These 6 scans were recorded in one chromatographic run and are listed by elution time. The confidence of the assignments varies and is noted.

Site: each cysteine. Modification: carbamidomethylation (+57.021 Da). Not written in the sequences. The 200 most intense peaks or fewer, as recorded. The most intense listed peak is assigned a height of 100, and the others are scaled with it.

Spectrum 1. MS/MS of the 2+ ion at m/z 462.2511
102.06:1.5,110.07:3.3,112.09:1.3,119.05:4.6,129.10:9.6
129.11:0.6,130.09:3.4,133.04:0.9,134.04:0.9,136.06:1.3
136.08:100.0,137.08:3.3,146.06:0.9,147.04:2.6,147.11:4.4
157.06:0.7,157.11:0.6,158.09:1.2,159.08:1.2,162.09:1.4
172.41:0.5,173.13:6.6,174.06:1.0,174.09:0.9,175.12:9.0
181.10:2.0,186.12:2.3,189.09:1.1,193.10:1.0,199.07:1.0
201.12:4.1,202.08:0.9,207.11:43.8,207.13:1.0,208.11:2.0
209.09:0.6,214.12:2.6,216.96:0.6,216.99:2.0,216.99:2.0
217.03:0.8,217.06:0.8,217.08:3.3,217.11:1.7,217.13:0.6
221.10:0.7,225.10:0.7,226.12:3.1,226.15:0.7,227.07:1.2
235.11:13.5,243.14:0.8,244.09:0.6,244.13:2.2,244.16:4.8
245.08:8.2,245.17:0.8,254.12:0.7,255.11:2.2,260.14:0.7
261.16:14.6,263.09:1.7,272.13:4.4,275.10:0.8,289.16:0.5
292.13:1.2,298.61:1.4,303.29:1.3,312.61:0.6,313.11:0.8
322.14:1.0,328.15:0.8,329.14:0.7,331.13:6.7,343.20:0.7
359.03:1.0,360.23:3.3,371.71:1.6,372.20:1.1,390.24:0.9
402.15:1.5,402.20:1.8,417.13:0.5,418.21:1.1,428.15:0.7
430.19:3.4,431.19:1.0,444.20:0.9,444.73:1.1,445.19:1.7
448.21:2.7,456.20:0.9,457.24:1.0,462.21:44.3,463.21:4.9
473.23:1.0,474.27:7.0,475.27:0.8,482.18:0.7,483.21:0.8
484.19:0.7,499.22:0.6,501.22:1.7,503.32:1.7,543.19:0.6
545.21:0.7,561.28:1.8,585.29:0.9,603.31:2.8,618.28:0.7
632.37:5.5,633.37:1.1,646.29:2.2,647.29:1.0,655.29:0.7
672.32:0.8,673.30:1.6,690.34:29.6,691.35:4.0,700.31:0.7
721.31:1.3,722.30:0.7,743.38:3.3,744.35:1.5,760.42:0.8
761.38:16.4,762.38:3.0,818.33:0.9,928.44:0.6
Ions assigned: 261.16 is y2, 129.10 is y1-H2O, 147.11 is y1, 130.09 is y1-NH3, 226.12 is b2-H2O, 448.21 is b4, 244.13 is b2, 431.19 is b4-NH3, 243.14 is y2-H2O
Putative IDs:
1. DKFGKSNK - unlikely
2. YQEISKR - unlikely
The fragments do not clearly separate these candidates.
Looks chimeric with: YASENVNK, 2+, precursor 462.73. Ions: 235.11 is b2, 322.14 is b3, 360.23 is y3, 474.27 is y4, 603.31 is y5, 690.34 is y6, 761.38 is y7

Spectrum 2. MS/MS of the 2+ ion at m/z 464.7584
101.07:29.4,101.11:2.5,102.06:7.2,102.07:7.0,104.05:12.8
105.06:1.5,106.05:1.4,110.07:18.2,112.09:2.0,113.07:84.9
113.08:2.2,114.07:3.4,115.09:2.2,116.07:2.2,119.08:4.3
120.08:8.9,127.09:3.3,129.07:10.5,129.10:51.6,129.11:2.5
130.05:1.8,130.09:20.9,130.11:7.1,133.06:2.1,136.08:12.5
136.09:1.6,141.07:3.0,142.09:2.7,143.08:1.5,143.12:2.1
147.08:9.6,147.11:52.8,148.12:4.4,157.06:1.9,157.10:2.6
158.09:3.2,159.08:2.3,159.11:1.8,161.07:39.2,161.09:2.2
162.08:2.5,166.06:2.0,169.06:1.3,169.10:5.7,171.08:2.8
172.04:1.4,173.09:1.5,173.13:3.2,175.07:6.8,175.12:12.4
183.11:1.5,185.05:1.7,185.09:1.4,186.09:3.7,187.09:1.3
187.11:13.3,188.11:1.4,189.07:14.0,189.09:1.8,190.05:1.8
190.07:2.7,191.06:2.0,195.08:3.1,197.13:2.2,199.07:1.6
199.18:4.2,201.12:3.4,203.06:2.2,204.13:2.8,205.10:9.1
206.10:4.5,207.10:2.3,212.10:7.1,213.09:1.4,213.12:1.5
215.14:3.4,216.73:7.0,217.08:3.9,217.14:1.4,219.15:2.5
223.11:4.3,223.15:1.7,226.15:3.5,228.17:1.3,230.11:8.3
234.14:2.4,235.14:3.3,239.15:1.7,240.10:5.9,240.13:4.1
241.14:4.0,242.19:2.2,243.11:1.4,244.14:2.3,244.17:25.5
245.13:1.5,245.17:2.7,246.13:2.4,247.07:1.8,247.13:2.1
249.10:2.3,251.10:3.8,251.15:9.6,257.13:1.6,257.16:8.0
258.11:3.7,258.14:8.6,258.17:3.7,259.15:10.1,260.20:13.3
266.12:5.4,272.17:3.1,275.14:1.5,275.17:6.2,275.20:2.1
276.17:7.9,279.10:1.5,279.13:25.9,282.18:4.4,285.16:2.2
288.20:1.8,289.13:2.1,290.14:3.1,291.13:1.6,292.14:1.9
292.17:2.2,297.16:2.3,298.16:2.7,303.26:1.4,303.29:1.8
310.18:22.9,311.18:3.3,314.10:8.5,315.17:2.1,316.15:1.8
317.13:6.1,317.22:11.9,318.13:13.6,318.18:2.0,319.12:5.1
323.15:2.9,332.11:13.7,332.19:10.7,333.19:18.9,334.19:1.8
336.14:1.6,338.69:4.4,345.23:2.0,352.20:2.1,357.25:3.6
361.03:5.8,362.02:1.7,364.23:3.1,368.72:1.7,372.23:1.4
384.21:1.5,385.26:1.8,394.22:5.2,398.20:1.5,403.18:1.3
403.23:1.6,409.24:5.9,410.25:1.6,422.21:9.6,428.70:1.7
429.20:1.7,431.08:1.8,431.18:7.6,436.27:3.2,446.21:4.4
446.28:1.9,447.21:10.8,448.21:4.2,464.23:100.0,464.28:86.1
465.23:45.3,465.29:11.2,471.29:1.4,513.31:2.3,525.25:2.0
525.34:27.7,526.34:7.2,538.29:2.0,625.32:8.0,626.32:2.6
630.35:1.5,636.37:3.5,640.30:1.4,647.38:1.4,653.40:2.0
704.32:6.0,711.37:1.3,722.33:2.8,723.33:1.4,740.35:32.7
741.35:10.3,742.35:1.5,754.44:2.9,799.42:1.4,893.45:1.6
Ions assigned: no assignments
Putative IDs: unknown

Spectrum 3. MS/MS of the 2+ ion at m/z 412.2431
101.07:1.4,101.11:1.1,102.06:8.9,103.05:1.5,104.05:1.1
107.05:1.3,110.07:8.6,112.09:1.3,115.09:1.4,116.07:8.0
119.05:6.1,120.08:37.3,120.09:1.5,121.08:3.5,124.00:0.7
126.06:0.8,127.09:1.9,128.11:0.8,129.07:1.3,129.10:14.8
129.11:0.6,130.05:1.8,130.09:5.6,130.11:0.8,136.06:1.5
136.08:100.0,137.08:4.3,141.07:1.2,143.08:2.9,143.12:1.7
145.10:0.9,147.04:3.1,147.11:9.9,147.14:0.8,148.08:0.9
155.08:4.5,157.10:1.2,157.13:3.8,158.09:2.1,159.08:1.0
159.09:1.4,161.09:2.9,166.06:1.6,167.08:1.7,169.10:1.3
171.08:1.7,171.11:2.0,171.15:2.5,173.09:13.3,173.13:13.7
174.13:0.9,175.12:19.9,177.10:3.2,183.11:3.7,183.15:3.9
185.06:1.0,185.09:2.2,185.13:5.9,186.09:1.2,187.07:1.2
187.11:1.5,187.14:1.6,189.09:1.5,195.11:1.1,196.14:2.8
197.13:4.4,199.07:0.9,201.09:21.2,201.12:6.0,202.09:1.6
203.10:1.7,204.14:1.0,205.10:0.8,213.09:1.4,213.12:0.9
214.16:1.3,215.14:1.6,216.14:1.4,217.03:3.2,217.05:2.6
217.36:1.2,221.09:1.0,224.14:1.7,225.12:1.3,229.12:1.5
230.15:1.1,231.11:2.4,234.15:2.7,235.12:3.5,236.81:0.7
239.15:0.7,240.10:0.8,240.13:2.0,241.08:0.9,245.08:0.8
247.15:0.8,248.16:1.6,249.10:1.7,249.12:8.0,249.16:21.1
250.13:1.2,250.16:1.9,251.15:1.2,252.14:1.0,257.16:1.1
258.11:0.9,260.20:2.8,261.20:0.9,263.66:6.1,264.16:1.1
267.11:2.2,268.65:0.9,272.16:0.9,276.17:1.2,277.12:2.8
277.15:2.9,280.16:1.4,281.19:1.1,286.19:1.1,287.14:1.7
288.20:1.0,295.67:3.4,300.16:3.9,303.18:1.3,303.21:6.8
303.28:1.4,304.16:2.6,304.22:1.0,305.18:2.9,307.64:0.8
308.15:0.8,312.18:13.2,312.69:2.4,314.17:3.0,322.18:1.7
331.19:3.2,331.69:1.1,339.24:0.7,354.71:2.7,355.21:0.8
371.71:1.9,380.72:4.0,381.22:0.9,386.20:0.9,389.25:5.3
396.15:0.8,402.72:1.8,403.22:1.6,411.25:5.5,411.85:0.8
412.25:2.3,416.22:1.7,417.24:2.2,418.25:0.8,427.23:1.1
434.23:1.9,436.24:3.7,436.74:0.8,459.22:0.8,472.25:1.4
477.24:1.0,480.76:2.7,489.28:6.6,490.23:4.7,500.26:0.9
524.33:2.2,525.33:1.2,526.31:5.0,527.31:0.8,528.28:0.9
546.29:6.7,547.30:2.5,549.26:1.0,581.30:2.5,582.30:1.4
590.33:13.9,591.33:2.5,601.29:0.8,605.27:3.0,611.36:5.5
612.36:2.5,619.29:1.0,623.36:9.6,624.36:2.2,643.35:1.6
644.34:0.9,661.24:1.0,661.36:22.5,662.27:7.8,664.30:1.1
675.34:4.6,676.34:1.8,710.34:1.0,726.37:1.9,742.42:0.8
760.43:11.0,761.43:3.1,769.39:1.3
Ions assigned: no assignments
Putative IDs: unassigned
Some peaks fit a peptide that may have been co-isolated: YLAEVATGEKR, 3+, precursor 412.89. Ions: 175.12 is y1, 277.15 is b2, 303.21 is y2, 477.24 is b4, 489.28 is y4, 590.33 is y5, 661.36 is y6, 760.43 is y7

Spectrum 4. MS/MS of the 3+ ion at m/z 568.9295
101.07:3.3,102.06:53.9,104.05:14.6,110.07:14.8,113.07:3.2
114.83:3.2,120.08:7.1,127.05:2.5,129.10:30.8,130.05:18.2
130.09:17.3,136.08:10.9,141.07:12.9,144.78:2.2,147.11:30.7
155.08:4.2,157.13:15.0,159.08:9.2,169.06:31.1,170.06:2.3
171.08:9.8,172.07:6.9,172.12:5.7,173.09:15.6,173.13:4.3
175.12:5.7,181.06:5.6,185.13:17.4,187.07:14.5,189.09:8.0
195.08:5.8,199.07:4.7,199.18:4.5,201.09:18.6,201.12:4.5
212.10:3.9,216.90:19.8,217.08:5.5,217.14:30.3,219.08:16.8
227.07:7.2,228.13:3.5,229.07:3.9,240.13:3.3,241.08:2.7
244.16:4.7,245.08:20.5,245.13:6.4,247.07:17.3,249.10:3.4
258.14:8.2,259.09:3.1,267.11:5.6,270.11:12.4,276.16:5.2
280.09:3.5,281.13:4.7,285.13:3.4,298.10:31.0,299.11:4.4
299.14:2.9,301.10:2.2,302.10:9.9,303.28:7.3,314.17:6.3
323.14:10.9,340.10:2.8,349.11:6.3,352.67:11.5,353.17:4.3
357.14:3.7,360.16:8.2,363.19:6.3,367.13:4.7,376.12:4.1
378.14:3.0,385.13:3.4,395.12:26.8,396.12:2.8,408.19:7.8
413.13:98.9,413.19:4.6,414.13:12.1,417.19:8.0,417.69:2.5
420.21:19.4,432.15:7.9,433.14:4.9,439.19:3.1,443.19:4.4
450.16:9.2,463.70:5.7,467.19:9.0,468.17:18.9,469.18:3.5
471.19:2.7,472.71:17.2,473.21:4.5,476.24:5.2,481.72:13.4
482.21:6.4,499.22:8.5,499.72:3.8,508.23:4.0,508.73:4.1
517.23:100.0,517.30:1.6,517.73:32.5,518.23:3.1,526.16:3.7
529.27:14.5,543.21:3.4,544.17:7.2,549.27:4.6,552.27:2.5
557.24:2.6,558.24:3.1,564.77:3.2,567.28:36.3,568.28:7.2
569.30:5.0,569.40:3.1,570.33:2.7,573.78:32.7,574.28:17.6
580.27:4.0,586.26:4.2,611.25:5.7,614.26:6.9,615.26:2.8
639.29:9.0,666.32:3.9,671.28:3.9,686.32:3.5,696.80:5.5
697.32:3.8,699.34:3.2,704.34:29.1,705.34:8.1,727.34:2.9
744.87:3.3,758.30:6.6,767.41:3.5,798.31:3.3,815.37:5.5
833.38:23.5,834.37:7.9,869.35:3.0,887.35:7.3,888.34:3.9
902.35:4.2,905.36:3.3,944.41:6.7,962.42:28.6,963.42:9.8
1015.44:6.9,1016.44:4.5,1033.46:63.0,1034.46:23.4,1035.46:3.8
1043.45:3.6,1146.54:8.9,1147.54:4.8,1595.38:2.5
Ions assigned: no assignments
Putative IDs: no reliable match
Some peaks fit a peptide that may have been co-isolated: EGEDMIAEEHFGSEK, 3+, precursor 569.91. Ions: 147.11 is y1, 187.07 is b2, 276.16 is y2, 363.19 is y3, 420.21 is y4, 567.28 is y5, 704.34 is y6, 833.38 is y7, 962.42 is y8, 1033.46 is y9, 1146.54 is y10

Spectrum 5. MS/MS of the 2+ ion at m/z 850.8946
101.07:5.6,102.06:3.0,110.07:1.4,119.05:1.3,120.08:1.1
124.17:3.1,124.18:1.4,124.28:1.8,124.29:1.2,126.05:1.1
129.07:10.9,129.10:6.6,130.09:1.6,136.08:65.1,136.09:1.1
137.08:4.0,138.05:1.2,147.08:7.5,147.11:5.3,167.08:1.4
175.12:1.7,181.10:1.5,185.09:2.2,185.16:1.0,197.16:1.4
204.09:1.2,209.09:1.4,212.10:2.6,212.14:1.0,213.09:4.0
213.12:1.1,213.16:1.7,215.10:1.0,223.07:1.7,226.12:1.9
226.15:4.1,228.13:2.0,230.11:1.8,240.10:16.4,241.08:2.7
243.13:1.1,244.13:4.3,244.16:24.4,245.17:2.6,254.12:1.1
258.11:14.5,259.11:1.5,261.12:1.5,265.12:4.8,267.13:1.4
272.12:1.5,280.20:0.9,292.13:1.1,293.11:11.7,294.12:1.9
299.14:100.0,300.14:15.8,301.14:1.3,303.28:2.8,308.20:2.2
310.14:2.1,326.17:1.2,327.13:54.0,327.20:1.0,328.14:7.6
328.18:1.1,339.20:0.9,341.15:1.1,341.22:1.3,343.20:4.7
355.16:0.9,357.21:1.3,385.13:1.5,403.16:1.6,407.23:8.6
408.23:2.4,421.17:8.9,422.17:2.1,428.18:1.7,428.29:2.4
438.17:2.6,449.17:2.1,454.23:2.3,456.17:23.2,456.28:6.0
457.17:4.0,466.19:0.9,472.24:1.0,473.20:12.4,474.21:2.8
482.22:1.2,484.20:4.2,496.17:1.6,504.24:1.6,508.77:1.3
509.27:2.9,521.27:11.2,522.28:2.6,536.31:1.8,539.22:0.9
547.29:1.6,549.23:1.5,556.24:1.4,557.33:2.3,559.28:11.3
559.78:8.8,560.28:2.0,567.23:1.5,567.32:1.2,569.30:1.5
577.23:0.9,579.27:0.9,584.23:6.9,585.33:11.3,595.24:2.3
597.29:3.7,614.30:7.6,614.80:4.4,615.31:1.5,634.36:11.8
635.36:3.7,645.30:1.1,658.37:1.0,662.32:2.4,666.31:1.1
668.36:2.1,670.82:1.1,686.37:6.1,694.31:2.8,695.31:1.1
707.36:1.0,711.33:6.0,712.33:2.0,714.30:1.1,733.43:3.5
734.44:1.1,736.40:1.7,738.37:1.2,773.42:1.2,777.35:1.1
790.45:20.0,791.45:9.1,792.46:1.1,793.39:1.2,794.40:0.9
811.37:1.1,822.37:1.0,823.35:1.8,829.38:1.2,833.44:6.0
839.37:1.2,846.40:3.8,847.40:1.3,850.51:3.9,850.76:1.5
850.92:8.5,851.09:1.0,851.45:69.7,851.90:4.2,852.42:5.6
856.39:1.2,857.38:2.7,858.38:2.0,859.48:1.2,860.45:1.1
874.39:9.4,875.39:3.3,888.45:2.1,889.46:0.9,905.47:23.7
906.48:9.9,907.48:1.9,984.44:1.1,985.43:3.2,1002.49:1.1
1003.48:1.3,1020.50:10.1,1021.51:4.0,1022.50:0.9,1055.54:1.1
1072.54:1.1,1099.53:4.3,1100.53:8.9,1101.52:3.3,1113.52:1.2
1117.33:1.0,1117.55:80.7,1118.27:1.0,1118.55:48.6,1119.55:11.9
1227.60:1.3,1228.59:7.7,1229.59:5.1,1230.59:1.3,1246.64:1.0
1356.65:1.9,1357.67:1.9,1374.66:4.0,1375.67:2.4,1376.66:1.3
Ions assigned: no assignments
Putative IDs: unknown

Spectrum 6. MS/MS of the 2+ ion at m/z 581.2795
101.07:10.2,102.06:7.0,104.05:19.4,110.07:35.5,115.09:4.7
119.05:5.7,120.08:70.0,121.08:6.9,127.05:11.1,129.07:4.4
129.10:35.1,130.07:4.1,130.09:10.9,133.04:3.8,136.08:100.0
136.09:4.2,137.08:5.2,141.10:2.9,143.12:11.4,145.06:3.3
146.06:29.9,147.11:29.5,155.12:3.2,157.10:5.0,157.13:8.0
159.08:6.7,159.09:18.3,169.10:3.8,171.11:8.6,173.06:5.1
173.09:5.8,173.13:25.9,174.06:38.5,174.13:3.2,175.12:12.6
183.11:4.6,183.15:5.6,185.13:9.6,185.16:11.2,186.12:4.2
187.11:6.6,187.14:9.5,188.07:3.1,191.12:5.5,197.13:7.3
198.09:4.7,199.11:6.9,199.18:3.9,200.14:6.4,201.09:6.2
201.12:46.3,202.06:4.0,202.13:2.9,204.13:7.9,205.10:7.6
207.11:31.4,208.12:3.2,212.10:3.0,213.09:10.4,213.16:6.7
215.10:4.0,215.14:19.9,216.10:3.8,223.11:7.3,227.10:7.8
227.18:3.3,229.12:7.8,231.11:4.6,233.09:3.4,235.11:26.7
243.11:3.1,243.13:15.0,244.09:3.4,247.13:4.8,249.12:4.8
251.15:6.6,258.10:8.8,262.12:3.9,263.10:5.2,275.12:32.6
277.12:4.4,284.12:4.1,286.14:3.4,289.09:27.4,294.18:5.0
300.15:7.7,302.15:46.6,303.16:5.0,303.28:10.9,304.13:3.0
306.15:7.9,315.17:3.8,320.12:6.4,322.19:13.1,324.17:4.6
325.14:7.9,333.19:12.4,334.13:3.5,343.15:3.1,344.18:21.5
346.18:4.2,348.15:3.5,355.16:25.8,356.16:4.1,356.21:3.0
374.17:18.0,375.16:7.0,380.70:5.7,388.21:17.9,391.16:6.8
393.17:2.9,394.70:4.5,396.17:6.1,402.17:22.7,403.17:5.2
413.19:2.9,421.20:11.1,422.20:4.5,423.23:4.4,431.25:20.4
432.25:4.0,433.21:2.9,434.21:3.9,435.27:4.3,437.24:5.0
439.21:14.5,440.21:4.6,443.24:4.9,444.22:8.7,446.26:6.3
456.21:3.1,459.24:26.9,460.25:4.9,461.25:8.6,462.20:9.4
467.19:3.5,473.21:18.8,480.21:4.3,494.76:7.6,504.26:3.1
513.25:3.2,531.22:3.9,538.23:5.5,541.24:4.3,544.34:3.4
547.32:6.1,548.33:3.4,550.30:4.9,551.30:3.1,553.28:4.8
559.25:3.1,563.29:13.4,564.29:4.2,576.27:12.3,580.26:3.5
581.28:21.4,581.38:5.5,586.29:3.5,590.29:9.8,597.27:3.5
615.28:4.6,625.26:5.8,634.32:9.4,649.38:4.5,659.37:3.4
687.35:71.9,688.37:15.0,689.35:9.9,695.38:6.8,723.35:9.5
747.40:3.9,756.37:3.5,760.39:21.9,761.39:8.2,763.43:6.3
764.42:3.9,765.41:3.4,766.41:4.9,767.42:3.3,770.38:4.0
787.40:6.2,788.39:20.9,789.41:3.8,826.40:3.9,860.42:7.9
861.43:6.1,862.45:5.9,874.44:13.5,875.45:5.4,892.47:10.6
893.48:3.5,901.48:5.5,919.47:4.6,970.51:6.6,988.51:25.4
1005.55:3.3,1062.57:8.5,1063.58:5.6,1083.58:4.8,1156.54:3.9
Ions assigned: no assignments
Putative IDs: no confident match
Some peaks fit a peptide that may have been co-isolated: YAASSYLSLTPEQWK, 3+, precursor 581.96. Ions: 147.11 is y1, 235.11 is b2, 306.15 is b3, 461.25 is y3, 480.21 is b5, 590.29 is y4, 687.35 is y5, 788.39 is y6, 901.48 is y7, 988.51 is y8

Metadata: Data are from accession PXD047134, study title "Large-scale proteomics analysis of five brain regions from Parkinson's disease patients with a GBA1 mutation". The material is from Homo sapiens. Non-targeted proteomics of post-mortem brain tissue from Parkinson's disease patients with a GBA1 mutation, idiopathic Parkinson's disease patients and matched controls. The study asks how protein levels and pathways differ between these groups across five brain regions. Sample conditions: material: brain tissue; clinical group: idiopathic Parkinson's disease. Cleavage enzyme: trypsin. Fragmentation: HCD; instrument: Q Exactive HF.